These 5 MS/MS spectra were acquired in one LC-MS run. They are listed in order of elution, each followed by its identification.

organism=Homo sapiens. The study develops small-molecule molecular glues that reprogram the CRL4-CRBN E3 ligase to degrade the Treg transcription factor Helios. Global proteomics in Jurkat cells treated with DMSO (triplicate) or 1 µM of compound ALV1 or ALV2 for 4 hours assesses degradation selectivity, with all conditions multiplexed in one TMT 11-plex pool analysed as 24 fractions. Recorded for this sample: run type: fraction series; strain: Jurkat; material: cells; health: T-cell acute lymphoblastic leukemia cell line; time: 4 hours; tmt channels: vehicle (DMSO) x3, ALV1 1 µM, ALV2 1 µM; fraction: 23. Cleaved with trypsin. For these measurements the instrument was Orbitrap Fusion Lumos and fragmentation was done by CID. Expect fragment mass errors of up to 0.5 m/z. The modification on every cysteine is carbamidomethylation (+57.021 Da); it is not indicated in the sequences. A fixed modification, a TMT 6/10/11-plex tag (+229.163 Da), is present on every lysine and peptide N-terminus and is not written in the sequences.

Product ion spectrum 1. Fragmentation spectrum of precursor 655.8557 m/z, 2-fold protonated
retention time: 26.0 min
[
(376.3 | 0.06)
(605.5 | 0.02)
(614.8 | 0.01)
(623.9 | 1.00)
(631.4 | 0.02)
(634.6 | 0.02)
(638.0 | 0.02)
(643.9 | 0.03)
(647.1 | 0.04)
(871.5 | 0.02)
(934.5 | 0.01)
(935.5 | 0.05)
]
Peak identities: 376.3 y1 +K | 605.5 y3 +ND | 935.5 b6 | 647.1 precursor-H2O^2
Rank 1: M(ox)SLENDK
How sure: 0.90
Not ruled out: none
PTMs: oxidation on M1
Calculated mass: 1309.6953 Da
Explained intensity: 13%
Source protein: ATP-dependent RNA helicase DHX29 (DHX29, Q7Z478)
Protein's organism: Homo sapiens

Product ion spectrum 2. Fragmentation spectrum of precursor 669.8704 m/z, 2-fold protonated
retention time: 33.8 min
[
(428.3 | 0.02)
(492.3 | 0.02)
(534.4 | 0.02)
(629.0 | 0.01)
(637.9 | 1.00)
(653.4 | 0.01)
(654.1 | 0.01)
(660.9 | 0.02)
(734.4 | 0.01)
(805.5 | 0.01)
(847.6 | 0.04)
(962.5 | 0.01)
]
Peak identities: 534.4 y3 +SAK | 847.6 y6 +LAE | 492.3 b2 +M(ox)D | 805.5 b5 +LAE | 660.9 precursor-H2O^2
Rank 1: M(ox)DLAESAK
How sure: 0.90
Not ruled out: none
PTMs: oxidation on M1
Calculated mass: 1337.7266 Da
Explained intensity: 10%
Source protein: Elongator complex protein 4 (ELP4, Q96EB1)
Protein's organism: Homo sapiens

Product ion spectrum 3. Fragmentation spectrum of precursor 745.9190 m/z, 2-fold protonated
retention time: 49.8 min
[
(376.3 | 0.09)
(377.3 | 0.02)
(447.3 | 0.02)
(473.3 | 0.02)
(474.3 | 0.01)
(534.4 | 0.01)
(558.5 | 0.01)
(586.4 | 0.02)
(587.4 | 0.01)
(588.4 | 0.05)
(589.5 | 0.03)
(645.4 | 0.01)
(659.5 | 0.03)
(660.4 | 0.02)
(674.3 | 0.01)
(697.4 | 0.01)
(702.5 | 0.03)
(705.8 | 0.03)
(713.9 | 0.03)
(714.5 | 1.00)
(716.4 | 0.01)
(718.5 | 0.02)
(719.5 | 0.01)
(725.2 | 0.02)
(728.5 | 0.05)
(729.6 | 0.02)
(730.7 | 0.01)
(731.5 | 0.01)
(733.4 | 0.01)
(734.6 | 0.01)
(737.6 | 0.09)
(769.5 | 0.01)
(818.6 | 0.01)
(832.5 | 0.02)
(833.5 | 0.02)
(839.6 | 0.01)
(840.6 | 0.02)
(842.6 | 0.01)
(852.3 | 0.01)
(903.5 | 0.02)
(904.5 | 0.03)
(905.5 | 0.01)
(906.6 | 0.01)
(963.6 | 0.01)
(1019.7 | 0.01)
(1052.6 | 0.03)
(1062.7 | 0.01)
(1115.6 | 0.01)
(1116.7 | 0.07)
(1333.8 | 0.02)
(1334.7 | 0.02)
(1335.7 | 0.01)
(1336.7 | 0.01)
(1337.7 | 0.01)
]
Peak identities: 376.3 y1 +K | 588.4 y3 +PD | 659.5 y4 +A | 586.4 b3 +NEI | 903.5 b6 +M(ox)VA | 377.3 y1 M+1
Rank 1: NEIM(ox)VAPDK
How sure: 0.90
Not ruled out: none
PTMs: oxidation on M4
Calculated mass: 1489.8216 Da
Explained intensity: 11%
Source protein: Dynein light chain roadblock-type 1 (DYNLRB1, Q9NP97)
Protein's organism: Homo sapiens

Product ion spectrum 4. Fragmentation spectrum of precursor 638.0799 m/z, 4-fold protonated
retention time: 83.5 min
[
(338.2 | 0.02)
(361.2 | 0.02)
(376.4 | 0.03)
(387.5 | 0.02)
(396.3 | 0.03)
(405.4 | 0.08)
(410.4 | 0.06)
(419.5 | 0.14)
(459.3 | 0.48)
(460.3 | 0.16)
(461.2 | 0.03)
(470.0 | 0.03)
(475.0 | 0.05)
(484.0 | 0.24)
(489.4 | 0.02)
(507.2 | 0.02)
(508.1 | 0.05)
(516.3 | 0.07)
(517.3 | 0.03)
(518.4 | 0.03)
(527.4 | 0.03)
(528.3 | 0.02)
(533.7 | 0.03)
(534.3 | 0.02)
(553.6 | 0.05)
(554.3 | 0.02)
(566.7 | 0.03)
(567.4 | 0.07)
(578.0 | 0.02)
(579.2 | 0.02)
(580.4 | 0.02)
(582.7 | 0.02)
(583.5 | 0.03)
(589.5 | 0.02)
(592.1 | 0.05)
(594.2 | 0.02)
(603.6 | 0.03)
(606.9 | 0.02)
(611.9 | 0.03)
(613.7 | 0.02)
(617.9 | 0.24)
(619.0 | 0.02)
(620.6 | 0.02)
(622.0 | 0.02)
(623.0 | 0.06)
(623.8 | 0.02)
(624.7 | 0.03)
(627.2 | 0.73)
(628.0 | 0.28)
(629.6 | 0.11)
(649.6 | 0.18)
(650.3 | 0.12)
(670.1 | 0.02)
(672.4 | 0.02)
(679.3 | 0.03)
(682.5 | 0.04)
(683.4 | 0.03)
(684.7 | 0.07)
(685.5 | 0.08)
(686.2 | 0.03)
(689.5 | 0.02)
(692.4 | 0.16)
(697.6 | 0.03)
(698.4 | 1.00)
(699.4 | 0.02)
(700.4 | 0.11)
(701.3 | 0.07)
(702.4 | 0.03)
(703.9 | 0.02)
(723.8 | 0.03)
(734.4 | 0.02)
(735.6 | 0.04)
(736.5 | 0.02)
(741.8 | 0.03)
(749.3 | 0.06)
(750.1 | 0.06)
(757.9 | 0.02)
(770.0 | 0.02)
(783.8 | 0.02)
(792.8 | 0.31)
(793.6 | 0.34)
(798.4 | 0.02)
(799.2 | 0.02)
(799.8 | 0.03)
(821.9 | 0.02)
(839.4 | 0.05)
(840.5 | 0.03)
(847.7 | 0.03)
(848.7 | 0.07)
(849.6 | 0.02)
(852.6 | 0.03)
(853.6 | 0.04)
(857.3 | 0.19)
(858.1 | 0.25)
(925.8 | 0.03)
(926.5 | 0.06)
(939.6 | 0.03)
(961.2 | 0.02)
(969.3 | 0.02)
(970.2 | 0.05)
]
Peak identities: 852.6 y8 | 627.2 y11^2 +FPR | 857.3 y15^2 | 459.3 b3 +GGD | 516.3 b4 +G | 700.4 b6 +PS | 419.5 b7^2 +H | 484.0 b8^2 +E | 649.6 b11^2 +SED | 792.8 y14^2 or b21^3 | 460.3 b3 M+1 | 517.3 b4 M+1
Rank 1: GGDGPSHESEDFPRPLVTLPGR
How sure: 0.98
Not ruled out: none
PTMs: only the fixed ones
Calculated mass: 2548.2873 Da
Explained intensity: 35%

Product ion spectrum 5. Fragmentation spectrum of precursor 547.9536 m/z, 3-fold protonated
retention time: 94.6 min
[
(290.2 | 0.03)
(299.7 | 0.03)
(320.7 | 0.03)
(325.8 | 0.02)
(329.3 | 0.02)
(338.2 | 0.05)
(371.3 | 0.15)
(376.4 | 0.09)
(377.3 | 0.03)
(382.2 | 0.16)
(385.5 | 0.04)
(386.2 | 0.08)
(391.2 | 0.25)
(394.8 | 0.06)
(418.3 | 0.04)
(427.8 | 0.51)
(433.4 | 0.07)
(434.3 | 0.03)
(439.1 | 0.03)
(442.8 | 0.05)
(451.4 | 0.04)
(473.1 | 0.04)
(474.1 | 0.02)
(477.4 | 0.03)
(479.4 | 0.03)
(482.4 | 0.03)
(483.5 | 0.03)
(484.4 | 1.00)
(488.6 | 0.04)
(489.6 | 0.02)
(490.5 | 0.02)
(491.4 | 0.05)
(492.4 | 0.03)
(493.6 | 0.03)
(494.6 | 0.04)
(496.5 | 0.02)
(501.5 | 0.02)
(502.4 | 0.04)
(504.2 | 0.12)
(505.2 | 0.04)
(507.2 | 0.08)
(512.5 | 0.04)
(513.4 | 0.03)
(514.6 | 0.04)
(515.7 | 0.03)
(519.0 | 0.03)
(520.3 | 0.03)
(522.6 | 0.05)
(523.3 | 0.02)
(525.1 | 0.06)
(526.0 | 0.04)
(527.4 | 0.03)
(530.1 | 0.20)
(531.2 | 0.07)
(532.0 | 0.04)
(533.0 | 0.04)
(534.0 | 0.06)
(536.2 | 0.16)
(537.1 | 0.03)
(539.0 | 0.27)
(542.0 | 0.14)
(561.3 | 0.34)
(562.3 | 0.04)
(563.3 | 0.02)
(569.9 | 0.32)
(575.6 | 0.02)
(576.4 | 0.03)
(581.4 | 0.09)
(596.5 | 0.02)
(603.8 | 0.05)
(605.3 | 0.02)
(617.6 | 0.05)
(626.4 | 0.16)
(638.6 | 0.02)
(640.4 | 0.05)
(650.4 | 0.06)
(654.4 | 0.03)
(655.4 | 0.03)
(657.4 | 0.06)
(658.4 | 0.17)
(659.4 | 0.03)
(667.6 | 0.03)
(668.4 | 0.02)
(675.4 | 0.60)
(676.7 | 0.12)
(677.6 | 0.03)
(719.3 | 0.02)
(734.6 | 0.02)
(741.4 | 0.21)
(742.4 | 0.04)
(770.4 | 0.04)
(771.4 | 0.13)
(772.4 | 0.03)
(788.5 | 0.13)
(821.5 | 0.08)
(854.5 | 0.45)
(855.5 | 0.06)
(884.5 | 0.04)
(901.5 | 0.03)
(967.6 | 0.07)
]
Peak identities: 290.2 y2 +DR | 391.2 y3 +T | 504.2 y4 +L | 561.3 y5 +G | 675.4 y6 +N | 788.5 y7 +L | 901.5 y8 +L | 418.3 b2 +ST | 581.4 b3 +Y | 741.4 b4 +C | 371.3 b4^2 | 854.5 b5 +L | 427.8 b5^2 | 967.6 b6 +L | 484.4 b6^2 | 569.9 b8^2 +NG | 626.4 b9^2 +L | 658.4 y6-NH3 | 771.4 y7-NH3 | 386.2 y7-NH3^2 or y7-H2O^2 | 505.2 y4 M+1 | 562.3 y5 M+1 | 659.4 y6-NH3 M+1 | 742.4 b4 M+1 | 772.4 y7-NH3 M+1 | 855.5 b5 M+1
Rank 1: STYCLLNGLTDR
How sure: 0.99
Not ruled out: none
PTMs: only the fixed ones
Calculated mass: 1640.8395 Da
Explained intensity: 58%
Source protein: DNA-directed RNA polymerase II subunit RPB2 (POLR2B, P30876)
Protein's organism: Homo sapiens